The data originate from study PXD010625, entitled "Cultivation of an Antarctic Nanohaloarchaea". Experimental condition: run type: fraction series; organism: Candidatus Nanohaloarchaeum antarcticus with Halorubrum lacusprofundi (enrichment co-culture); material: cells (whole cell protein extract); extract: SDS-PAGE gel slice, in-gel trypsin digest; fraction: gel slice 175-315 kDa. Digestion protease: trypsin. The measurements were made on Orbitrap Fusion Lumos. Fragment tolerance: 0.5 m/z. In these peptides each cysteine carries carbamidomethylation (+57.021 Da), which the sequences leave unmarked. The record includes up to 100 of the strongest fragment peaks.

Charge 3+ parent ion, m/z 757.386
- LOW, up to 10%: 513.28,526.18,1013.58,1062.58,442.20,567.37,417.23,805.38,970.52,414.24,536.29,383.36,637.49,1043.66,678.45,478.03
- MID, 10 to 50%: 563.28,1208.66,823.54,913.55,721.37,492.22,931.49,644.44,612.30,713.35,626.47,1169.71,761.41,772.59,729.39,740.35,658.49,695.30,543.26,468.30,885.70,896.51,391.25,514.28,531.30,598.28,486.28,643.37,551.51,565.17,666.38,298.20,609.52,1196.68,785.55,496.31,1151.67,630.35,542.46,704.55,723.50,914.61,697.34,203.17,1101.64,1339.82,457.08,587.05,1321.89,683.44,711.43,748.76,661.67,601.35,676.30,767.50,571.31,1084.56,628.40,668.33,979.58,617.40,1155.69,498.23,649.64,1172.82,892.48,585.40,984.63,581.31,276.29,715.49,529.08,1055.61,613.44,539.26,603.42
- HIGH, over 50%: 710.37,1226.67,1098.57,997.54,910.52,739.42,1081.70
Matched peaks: y6 710.37, y12 1226.67, y10 1098.57, y9 997.54, y8 910.52, y5 563.28, y7 823.54, b9-18 913.55, y4 492.22, b9 931.49, b6 644.44, y11 1169.71, y3 391.25, b5-17 514.28, b5 531.30, b11^2 551.51, b3-18 298.20, y15^2 or b8-17 785.55, b9-18 iso1 914.61, b2 203.17, b11 1101.64, y13 1339.82, b12^2 587.05, b7-18 683.44, y6 iso1 711.43, y8-18 892.48, y11^2 585.40, y2 276.29, b5-18 513.28, b21^2 1062.58, b4 417.23, b13^2 637.49
Proposed peptides:
1. TTITNLGTELGATSSIFATDEK (secure, 99%)
PTMs: none | Calculated mass: 2269.1325 Da | Bonds covered: 17 of 21 | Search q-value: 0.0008 | Neutral mass: 2269.136 Da | Order not fixed by the main ion series: I3-T4, G7-E9